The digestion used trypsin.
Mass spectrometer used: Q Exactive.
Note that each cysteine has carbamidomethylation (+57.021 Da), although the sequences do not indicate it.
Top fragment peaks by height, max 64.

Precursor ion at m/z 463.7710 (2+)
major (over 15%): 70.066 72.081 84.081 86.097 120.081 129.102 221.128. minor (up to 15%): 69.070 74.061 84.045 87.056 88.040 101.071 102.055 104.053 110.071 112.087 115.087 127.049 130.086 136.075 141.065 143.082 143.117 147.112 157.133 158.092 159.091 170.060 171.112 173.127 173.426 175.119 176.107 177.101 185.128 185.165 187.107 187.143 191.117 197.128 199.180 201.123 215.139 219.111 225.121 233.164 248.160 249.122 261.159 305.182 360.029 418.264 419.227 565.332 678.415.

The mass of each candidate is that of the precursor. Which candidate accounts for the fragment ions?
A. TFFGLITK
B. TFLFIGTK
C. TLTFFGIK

(B)

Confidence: 99%
Interpreted peaks:
74.061: a1
84.081: K-NH3 immonium
86.097: L/I immonium
120.081: F immonium
129.102: y1-H2O
130.086: y1-NH3
143.117: int IG-CO
147.112: y1
171.112: int IG
201.123: y4-NH3++
221.128: a2
233.164: int FL-CO
248.160: y2
249.122: b2
261.159: int FL
305.182: y3
418.264: y4
419.227: int FIGT
565.332: y5
678.415: y6